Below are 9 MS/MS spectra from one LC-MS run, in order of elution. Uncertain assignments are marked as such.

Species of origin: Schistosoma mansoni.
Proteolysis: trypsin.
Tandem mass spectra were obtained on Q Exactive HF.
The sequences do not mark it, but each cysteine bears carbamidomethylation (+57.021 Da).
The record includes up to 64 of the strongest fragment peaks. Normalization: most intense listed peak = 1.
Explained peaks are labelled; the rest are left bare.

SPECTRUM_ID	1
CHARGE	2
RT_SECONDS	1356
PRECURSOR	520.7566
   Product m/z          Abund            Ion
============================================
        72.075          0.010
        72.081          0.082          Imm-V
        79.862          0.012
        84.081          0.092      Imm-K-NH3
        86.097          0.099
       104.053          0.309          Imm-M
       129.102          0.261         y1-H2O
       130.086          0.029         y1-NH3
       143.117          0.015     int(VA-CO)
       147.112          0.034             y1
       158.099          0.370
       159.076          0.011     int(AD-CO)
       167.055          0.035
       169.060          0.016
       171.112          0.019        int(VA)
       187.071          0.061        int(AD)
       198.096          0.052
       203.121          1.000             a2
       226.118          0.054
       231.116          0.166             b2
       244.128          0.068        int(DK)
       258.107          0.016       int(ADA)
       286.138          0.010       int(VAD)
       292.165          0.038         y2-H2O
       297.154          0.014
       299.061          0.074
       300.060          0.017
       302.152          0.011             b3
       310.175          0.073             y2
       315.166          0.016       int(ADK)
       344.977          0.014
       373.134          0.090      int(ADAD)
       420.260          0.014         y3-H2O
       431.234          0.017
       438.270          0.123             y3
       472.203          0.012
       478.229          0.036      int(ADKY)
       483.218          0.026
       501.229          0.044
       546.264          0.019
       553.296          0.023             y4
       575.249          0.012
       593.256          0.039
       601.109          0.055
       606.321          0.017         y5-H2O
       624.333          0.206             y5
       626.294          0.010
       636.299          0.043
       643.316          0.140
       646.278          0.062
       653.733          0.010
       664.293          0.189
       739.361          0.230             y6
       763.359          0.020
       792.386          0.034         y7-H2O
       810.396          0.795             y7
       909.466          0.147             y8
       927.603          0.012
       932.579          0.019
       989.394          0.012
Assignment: MVADADKYK
ID confidence: very high
Could also be: none close

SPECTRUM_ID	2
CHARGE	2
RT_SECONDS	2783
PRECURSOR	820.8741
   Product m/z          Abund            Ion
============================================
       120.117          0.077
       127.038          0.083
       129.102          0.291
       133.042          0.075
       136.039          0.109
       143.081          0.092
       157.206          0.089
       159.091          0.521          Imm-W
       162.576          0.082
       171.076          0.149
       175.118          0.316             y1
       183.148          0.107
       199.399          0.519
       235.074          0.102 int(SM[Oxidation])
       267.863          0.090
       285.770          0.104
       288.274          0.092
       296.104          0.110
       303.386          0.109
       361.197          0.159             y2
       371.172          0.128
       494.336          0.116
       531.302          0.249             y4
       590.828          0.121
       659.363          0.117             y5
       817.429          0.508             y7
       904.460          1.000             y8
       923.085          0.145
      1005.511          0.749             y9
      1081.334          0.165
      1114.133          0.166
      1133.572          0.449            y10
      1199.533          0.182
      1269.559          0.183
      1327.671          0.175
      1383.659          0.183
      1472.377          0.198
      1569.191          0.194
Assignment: WSSM[Oxidation]QTSGTQGLWR
ID confidence: very high
Could also be: none close

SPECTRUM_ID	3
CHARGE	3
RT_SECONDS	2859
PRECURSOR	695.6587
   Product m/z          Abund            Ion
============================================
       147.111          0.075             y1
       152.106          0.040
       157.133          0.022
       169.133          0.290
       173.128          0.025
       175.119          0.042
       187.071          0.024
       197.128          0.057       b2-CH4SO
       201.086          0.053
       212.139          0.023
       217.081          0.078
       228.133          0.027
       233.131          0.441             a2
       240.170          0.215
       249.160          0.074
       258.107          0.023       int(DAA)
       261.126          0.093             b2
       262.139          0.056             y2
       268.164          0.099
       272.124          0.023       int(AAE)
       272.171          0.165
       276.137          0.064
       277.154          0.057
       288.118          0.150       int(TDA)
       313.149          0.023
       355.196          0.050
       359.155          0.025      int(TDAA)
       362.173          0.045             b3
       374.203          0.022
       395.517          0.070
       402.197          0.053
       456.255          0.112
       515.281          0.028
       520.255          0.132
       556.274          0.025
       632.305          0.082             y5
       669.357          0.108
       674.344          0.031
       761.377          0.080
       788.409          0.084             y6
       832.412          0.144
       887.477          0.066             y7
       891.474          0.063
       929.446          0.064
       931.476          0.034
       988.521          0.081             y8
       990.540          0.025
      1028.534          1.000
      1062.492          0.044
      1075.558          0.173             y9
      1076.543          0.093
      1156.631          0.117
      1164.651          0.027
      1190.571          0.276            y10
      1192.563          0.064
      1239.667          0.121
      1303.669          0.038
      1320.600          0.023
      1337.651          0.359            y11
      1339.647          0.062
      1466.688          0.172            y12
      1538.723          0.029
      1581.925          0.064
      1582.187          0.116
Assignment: M[Oxidation]ITDAAEFDSTVRPCIDK
ID confidence: very high
Could also be: none close

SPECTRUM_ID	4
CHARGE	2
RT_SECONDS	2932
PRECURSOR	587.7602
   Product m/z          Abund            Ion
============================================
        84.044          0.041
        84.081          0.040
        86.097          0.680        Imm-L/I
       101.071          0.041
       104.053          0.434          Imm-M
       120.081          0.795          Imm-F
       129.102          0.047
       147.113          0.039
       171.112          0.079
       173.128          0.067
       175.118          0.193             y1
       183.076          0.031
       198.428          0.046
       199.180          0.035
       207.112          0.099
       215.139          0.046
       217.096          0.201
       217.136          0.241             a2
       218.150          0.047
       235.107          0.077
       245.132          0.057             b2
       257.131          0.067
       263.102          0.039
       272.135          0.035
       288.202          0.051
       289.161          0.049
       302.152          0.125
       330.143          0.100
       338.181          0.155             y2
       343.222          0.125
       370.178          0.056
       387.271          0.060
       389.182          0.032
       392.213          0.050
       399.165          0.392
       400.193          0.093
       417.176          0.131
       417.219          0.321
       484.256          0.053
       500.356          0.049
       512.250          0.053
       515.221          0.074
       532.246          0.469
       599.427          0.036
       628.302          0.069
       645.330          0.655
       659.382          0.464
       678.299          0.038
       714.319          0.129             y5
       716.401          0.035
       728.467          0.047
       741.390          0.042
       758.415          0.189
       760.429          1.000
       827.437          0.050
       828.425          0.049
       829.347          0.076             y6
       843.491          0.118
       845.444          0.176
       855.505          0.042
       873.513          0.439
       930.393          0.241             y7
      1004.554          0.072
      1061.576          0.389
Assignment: MLTDFNDYR
ID confidence: very high
Could also be: none close
Probably co-isolated: IGMLTGNTVIR/2 at m/z 587.83, with b2 (171.11) | y2 (288.20) | b3 (302.15) | y3 (387.27) | y6 (659.38) | y7 (760.43) | y8 (873.51) | y9 (1004.55) | y10 (1061.58)

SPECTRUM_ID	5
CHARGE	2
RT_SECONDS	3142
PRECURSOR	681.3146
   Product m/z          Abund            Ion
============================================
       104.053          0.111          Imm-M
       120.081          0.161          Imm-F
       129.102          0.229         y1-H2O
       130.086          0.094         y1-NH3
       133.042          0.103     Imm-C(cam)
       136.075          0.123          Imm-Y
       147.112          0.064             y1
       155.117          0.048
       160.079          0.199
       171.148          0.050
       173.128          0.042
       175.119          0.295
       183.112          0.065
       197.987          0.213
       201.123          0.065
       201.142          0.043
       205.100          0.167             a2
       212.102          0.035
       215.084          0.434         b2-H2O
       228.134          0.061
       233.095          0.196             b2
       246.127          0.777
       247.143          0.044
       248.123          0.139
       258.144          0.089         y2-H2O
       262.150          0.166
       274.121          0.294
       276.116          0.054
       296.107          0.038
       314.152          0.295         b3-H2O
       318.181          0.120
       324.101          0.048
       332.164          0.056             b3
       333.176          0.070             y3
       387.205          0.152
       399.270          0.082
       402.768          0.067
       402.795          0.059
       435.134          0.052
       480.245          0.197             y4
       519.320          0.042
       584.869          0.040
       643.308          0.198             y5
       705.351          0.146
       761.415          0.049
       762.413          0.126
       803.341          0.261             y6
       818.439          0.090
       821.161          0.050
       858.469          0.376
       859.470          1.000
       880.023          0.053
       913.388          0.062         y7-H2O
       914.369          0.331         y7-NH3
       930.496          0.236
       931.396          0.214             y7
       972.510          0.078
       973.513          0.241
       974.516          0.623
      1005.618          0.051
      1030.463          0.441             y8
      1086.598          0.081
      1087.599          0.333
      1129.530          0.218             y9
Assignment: MTVVQCYFGEK
ID confidence: very high
Could also be: none close

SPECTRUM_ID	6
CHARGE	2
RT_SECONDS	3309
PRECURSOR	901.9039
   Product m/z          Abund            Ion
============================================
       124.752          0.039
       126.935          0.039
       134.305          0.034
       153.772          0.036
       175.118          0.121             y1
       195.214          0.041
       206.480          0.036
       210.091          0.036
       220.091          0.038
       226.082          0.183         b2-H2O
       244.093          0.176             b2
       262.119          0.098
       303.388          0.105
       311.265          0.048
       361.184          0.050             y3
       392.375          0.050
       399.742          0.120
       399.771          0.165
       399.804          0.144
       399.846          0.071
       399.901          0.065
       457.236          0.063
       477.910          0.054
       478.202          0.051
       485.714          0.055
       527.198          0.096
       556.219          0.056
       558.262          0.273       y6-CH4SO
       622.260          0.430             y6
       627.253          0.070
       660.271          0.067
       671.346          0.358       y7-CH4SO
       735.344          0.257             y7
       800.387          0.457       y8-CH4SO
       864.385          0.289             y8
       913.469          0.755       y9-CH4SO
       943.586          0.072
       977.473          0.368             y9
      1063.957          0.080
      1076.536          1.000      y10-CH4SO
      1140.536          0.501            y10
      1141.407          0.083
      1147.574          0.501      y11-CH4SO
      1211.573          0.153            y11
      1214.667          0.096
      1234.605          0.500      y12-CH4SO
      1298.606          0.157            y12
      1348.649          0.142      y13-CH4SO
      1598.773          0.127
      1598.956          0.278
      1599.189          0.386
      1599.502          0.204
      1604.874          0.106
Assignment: ENFNSAYLELGGM[Oxidation]GER
ID confidence: very high
Could also be: none close

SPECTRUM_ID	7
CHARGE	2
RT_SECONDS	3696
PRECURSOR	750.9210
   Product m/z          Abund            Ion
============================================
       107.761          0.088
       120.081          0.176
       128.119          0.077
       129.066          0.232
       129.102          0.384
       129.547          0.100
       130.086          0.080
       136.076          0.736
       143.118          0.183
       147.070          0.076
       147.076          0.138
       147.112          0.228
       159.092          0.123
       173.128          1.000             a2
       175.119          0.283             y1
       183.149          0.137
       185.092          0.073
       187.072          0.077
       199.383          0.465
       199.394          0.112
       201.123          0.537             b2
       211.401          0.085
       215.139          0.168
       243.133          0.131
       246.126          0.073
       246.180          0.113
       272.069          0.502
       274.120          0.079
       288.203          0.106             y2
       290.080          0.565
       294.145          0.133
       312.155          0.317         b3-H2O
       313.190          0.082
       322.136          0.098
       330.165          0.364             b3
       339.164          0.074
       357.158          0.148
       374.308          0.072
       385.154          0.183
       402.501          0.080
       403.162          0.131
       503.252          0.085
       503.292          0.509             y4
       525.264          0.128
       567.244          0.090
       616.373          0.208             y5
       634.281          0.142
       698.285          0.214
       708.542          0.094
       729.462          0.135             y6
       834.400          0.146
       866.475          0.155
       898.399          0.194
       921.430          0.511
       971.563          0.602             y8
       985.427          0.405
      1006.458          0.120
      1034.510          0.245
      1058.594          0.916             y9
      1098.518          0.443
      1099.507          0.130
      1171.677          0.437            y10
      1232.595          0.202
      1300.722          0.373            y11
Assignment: SIELSNQIISQLR
ID confidence: very high
Could also be: none close
Probably co-isolated: ECILSSLMSM[Oxidation]EGK/2 at m/z 750.84, with y1 (147.11) | b2 (290.08) | b3 (403.16) | y5 (567.24) | y6 (698.29) | y8 (898.40) | y9 (985.43) | y10 (1098.52)

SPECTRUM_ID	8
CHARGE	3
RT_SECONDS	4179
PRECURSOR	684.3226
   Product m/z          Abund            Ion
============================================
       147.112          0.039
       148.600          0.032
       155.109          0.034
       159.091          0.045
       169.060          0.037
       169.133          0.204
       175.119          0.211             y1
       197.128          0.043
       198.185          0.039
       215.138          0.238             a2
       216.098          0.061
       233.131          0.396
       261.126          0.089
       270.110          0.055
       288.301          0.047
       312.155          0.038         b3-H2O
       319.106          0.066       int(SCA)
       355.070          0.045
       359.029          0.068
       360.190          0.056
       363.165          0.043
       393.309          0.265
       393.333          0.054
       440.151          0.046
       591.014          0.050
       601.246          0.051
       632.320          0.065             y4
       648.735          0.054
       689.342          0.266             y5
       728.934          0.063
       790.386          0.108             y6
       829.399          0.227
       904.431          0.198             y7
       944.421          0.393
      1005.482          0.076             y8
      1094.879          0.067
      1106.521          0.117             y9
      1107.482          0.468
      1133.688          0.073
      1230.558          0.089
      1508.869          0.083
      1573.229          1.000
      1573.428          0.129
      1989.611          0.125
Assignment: ELSCAVDGLTTNTGYFFR
ID confidence: high
Could also be: none close

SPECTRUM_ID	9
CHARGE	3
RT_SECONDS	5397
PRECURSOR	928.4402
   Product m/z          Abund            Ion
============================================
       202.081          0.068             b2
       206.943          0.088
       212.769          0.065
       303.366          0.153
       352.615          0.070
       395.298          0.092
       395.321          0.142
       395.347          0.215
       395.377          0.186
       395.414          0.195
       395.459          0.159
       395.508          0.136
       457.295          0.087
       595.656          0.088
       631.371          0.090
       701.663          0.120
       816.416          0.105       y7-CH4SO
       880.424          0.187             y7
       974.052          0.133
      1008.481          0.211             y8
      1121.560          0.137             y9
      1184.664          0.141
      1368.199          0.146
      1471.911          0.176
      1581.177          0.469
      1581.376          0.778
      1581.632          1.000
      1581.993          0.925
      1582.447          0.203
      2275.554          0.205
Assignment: NSPGIIGEFMCTIQNIQTTM[Oxidation]NIER
ID confidence: low
Could also be: none close